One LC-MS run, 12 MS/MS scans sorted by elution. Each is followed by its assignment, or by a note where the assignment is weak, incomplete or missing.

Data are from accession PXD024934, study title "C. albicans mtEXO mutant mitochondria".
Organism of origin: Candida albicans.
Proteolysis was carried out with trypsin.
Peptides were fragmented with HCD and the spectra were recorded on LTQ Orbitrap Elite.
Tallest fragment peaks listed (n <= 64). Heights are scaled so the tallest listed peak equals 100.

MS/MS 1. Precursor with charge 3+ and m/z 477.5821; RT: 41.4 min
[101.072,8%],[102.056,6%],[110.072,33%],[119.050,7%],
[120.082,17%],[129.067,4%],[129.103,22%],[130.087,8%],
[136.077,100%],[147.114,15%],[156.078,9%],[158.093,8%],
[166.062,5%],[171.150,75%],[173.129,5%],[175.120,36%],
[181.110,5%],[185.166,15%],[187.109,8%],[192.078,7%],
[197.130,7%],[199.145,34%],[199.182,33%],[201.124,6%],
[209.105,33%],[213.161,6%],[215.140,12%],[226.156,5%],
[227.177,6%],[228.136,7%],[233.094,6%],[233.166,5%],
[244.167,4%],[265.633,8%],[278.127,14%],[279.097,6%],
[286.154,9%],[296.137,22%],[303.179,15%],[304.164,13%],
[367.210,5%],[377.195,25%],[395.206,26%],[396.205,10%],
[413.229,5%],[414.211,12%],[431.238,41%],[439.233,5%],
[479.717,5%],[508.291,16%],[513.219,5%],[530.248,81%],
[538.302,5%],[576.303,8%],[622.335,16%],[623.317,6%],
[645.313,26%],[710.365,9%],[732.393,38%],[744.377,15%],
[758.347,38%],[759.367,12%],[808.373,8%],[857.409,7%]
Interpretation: AHSVINYDVQQR with an M+1 precursor
Est. probability: 99%
Cleavages seen: 8 of 11
Observed mass: 1429.724 Da (M+1 peak)
What each peak is: 136.077 is immonium Y; 431.238 is y3+; 175.120 is y1+; 110.072 is immonium H; 209.105 is b2+; 395.206 is b4+; 377.195 is b4-H2O+; 296.137 is b3+; 508.291 is b5+; 622.335 is b6+; 303.179 is y2+; 278.127 is b3-H2O+; 414.211 is y3-NH3+; 286.154 is y2-NH3+; 158.093 is y1-NH3+; 101.072 is immonium Q; 181.110 is a2+; 413.229 is y3-H2O+; 367.210 is a4+

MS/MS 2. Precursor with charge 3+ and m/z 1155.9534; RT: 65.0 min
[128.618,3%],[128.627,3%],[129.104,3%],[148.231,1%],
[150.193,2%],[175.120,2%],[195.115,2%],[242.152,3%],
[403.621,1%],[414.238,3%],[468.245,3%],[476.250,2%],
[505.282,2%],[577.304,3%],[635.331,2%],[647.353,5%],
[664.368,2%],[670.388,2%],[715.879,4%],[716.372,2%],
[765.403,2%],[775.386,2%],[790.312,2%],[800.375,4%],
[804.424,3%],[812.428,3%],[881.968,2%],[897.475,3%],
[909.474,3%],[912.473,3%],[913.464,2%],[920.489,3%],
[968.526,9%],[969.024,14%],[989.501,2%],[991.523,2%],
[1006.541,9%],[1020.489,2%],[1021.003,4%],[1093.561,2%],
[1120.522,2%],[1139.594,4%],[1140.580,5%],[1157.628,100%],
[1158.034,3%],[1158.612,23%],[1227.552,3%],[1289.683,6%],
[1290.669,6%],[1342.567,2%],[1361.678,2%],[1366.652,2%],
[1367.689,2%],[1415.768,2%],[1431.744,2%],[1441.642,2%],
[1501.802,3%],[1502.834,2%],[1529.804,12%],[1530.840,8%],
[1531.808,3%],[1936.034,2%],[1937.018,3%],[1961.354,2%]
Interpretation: TALQVNKPAADSPHVPPPAAAAAPVSPPPPSQQQK with an M+1 precursor
Est. probability: 90%
Cleavages seen: 11 of 34
Observed mass: 3464.838 Da (M+1 peak)
What each peak is: 969.024 is y20++ isotope; 1529.804 is b15+; 968.526 is y20++; 1006.541 is y9+; 1289.683 is y12+; 647.353 is b13++; 715.879 is b14++; 812.428 is y7+; 909.474 is y8+; 414.238 is b4+; 129.104 is y1-H2O+; 1531.808 is b32++; 476.250 is int(PPPPS); 716.372 is y14++; 989.501 is y9-NH3+; 1093.561 is y10+; 765.403 is b15++; 1431.744 is y14+; 1936.034 is y20+; 1415.768 is b30-NH3++

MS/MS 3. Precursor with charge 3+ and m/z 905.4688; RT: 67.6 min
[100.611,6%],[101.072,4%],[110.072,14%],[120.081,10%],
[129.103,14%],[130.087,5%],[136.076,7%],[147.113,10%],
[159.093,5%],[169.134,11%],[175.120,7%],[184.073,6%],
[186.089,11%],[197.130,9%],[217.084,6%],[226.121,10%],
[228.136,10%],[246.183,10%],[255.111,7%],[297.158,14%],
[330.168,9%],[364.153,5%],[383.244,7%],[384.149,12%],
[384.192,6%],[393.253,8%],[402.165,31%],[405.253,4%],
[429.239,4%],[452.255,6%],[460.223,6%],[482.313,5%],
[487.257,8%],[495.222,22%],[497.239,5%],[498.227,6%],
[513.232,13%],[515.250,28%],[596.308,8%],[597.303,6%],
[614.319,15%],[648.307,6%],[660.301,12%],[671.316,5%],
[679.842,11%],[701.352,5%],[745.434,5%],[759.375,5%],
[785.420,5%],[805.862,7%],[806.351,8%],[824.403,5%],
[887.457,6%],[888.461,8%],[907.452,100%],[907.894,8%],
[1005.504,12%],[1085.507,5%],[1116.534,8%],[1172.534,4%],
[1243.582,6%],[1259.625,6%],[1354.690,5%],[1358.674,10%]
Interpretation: VPPEKPSNIGTFSPQQGYSTDVHVK with an M+2 precursor
Est. probability: 90%
Cleavages seen: 8 of 24
Observed mass: 2713.385 Da (M+2 peak)
What each peak is: 110.072 is immonium H; 129.103 is y1-H2O+; 1005.504 is y9+; 169.134 is a2+; 679.842 is y12++; 147.113 is y1+; 246.183 is y2+; 1358.674 is y12+; 120.081 is immonium F; 197.130 is b2+; 1116.534 is y10-NH3+; 136.076 is immonium Y; 383.244 is y3+; 460.223 is int(FSPQ); 452.255 is int(PPEK); 785.420 is y7+; 482.313 is y4+; 130.087 is y1-NH3+; 101.072 is immonium Q

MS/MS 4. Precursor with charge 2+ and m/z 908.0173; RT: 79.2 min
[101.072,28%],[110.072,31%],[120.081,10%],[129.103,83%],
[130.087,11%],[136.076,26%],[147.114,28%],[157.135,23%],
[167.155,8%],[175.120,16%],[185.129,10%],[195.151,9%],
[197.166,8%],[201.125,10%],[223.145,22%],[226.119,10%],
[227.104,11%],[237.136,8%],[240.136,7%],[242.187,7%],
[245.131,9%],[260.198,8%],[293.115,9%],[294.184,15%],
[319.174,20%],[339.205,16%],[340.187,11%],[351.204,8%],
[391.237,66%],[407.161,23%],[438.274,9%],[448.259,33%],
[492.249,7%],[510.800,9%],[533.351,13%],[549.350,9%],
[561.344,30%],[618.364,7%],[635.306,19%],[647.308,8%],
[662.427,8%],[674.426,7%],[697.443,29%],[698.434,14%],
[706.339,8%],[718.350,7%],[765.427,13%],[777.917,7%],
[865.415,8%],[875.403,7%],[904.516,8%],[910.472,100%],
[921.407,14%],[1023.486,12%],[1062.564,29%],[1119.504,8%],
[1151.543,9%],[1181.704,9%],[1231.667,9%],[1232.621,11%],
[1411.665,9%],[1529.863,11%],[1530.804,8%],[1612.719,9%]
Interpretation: KLDLLSLQYSQHQIK with an M+1 precursor
Est. probability: 75%
Observed mass: 1814.020 Da (M+1 peak)
What each peak is: 129.103 is y1-H2O+; 110.072 is immonium H; 101.072 is immonium Q; 147.114 is y1+; 136.076 is immonium Y; 339.205 is b3-H2O+; 340.187 is b3-NH3+; 130.087 is y1-NH3+; 260.198 is y2+; 242.187 is b2+; 777.917 is b13++

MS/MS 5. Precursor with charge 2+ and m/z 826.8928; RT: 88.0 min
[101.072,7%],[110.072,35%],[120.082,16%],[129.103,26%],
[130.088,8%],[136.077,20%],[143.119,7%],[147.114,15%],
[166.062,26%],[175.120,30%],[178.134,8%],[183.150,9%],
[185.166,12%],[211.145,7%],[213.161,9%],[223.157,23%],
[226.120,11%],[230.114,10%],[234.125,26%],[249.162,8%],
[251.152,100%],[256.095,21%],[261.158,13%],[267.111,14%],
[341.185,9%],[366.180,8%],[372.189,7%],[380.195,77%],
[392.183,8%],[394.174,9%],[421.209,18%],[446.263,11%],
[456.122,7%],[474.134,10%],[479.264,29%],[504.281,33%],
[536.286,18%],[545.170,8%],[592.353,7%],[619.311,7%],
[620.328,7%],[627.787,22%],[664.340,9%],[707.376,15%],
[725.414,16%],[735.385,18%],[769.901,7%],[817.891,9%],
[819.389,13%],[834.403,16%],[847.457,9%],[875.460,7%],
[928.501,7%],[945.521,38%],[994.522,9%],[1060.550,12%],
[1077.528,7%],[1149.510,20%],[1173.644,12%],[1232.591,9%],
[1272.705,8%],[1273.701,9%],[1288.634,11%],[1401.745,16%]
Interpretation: VLADGIQDAEDLSER plus a sodium ion in place of a proton (+21.982 Da), site not determined
Est. probability: 40%
Observed mass: 1651.771 Da
What each peak is: 504.281 is y4+; 175.120 is y1+; 1149.510 is b11+; 421.209 is b4+; 834.403 is b8+; 819.389 is y7+; 185.166 is a2+; 1232.591 is y11+; 817.891 is precursor-H2O++; 213.161 is b2+; 619.311 is y5+; 101.072 is immonium Q

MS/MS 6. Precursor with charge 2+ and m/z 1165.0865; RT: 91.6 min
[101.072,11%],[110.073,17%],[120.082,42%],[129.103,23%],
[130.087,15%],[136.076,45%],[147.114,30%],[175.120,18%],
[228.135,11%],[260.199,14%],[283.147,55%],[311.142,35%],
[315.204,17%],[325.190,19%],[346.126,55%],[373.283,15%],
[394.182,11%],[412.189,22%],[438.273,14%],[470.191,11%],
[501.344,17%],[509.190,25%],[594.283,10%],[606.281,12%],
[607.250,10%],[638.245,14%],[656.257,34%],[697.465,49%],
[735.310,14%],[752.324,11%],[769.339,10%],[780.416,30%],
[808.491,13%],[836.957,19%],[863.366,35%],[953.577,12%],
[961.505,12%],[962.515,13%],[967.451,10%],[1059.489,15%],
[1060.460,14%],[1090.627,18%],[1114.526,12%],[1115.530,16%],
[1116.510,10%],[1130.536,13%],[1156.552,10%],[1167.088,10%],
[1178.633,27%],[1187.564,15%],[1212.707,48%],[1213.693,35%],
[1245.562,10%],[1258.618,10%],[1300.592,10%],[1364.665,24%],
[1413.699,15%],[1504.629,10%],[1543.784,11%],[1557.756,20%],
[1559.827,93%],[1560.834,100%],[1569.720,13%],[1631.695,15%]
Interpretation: FYTEDIPDEQHQQPVQLLK with an M+1 precursor
Est. probability: 99%
Cleavages seen: 12 of 18
Observed mass: 2328.158 Da (M+1 peak)
What each peak is: 1560.834 is y13+ isotope; 1559.827 is y13+; 283.147 is a2+; 346.126 is int(TED); 697.465 is y6+; 136.076 is immonium Y; 120.082 is immonium F; 311.142 is b2+; 656.257 is b5+; 780.416 is y13++; 147.114 is y1+; 509.190 is int(YTED); 129.103 is y1-H2O+; 412.189 is b3+; 325.190 is int(QPV); 836.957 is y14++; 1090.627 is y9+; 501.344 is y4+; 110.073 is immonium H; 130.087 is y1-NH3+; 373.283 is y3+; 1631.695 is b13+; 735.310 is int(PDEQHQ); 638.245 is b5-H2O+; 438.273 is int(PVQL); 260.199 is y2+; 808.491 is y7-NH3+; 953.577 is y8+; 752.324 is b12++; 470.191 is int(PDEQ); 394.182 is b3-H2O+; 228.135 is int(VQ); 101.072 is immonium Q; 769.339 is b6+; 607.250 is int(PDEQH)

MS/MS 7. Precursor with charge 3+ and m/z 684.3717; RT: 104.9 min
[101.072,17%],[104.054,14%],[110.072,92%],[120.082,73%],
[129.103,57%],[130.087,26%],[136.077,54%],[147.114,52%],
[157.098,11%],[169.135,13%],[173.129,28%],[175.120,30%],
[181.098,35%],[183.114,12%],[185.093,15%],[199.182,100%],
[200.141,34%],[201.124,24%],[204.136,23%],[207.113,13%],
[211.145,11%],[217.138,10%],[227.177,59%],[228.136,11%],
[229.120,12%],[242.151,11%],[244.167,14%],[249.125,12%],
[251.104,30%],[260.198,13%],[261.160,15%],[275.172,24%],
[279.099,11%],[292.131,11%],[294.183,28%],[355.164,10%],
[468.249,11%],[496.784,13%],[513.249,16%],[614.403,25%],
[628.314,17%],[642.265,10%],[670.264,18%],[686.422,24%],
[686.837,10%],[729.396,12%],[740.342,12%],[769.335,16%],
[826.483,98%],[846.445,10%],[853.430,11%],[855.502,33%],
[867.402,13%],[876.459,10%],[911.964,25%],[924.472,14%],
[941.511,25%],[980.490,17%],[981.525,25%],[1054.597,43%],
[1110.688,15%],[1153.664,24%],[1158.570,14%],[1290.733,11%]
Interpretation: ILMNSEAHVIDPDNVLIR with an M+2 precursor
Est. probability: 99%
Cleavages seen: 9 of 17
Observed mass: 2050.093 Da (M+2 peak)
What each peak is: 199.182 is a2+; 826.483 is y7+; 110.072 is immonium H; 227.177 is b2+; 1054.597 is y9+; 175.120 is y1+; 911.964 is y16++; 941.511 is y8+; 614.403 is y5+; 1153.664 is y10+; 104.054 is immonium M; 1290.733 is y11+; 846.445 is y15++

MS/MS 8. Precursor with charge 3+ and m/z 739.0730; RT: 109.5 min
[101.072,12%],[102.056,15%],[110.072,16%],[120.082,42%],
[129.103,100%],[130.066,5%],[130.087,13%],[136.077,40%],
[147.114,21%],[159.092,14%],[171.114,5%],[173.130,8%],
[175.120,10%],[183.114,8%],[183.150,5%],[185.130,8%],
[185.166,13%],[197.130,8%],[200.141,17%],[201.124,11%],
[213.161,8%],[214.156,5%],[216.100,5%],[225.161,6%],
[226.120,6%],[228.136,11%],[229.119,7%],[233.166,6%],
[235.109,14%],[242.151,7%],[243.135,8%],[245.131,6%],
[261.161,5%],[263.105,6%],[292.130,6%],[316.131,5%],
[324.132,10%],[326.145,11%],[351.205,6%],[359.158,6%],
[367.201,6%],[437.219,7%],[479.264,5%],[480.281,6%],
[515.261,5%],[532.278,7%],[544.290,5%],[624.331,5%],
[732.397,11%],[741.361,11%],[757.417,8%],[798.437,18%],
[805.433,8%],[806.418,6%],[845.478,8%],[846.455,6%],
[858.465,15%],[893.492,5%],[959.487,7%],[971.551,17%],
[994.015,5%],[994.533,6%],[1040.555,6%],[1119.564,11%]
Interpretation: VKDSPFVEELVLTGRPNWK with an M+1 precursor
Est. probability: 90%
Cleavages seen: 6 of 18
Observed mass: 2214.197 Da (M+1 peak)
What each peak is: 129.103 is y1-H2O+; 120.082 is immonium F; 147.114 is y1+; 971.551 is y8+; 102.056 is immonium E; 858.465 is y7+; 159.092 is immonium W; 130.087 is y1-NH3+; 757.417 is y6+; 994.015 is y17++; 544.290 is y4+

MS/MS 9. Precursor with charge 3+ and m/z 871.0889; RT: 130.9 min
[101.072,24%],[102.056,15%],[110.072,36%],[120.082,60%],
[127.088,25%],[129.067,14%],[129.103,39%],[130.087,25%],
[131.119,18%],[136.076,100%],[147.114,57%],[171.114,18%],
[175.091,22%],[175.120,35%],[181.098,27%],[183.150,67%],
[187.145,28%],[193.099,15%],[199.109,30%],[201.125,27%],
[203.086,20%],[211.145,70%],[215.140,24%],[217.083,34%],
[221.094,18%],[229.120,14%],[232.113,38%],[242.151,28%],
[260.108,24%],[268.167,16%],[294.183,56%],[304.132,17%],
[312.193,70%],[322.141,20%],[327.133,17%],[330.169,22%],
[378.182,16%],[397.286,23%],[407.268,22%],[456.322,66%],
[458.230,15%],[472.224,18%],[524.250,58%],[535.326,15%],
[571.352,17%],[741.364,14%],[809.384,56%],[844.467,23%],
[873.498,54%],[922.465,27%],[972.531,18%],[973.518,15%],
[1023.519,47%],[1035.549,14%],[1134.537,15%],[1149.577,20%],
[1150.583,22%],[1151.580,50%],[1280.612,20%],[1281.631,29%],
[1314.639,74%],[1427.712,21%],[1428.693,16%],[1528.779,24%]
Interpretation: GYTISLC[+57.0215]TGPTSDGDIQC[+57.0215]LDPLVK with an M+1 precursor
Est. probability: 85%
Cleavages seen: 7 of 23
Observed mass: 2610.245 Da (M+1 peak)
What each peak is: 136.076 is immonium Y; 456.322 is y4+; 147.114 is y1+; 129.103 is y1-H2O+; 130.087 is y1-NH3+; 101.072 is immonium Q; 844.467 is y7+; 203.086 is b2-H2O+; 322.141 is b3+; 972.531 is y8+; 221.094 is b2+; 304.132 is b3-H2O+; 571.352 is y5+; 193.099 is a2+

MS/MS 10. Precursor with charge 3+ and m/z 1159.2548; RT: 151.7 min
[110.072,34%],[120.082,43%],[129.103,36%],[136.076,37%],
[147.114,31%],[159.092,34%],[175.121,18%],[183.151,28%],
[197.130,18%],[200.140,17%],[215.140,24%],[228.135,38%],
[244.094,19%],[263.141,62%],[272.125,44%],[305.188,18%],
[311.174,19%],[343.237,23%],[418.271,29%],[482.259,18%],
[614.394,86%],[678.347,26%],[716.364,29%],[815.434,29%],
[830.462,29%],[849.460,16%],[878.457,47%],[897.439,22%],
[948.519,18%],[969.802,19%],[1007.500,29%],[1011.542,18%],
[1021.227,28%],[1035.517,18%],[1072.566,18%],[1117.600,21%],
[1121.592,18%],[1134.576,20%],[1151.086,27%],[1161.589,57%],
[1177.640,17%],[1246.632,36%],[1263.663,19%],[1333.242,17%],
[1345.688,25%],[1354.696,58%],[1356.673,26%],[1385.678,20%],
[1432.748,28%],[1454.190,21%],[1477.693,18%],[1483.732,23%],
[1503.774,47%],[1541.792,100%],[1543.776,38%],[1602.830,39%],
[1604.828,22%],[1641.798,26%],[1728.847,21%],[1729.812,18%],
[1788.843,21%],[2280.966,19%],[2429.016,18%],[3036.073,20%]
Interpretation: ININLHGSVLDSPELMWAEPHLEPIYQAMR with an M+2 precursor
Est. probability: 90%
Cleavages seen: 11 of 29
Observed mass: 3474.743 Da (M+2 peak)
What each peak is: 1354.696 is y11+; 878.457 is y7+; 1602.830 is b15+; 228.135 is b2+; 136.076 is immonium Y; 1246.632 is b12-NH3+; 110.072 is immonium H; 159.092 is immonium W; 1007.500 is y8+; 1641.798 is b29-NH3++; 1356.673 is y23++; 1483.732 is y12+; 1263.663 is b12+; 175.121 is y1+; 948.519 is b9+; 200.140 is a2+; 849.460 is b8+

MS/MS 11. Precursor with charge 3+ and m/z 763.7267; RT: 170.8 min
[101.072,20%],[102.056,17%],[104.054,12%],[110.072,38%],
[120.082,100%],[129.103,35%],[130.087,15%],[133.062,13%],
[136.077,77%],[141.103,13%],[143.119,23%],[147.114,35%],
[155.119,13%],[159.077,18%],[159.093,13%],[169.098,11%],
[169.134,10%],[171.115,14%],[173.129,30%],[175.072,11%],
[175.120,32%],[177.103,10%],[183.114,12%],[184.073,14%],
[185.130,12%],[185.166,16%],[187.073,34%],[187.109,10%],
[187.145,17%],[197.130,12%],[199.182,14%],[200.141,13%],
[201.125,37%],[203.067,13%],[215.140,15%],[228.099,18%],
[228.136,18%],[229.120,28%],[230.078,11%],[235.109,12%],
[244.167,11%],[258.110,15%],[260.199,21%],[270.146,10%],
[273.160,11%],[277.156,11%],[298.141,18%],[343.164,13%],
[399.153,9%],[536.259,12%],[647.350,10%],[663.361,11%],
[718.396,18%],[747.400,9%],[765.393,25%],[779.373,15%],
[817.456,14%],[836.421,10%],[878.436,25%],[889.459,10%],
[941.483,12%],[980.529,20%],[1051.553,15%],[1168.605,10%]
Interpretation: DSLNDISVYLNLGHVLC[+57.0215]DLK with an M+1 precursor
Est. probability: 60%
Alternatives: DSLN[+0.9840]DISVYLNLGHVLC[+57.0215]DLK 15%
Deamidation and a 13C precursor both add about 1 Da.
Observed mass: 2288.158 Da (M+1 peak)
What each peak is (first sequence): 136.077 is immonium Y; 110.072 is immonium H; 129.103 is y1-H2O+; 147.114 is y1+; 260.199 is y2+; 298.141 is b3-H2O+; 130.087 is y1-NH3+; 203.067 is b2+; 343.164 is int(LND); 941.483 is y8+; 175.072 is a2+; 1168.605 is y10+; 747.400 is y6+

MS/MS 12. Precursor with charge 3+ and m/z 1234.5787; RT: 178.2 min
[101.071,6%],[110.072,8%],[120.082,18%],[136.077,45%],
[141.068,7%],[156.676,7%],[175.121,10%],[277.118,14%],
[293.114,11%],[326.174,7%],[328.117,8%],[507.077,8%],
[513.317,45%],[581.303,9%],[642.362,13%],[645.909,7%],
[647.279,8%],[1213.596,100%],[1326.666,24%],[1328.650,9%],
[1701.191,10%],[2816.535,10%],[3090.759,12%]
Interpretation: YEYSDFVDSIGETIEFESYVIPDDMLEPGALR with an M+2 precursor
Est. probability: 60%
Observed mass: 3700.714 Da (M+2 peak)
What each peak is: 1213.596 is y11+; 513.317 is y5+; 136.077 is immonium Y; 1326.666 is y12+; 120.082 is immonium F; 277.118 is int(EF); 642.362 is y6+; 293.114 is b2+; 175.121 is y1+; 328.117 is int(PDD); 326.174 is int(IPD)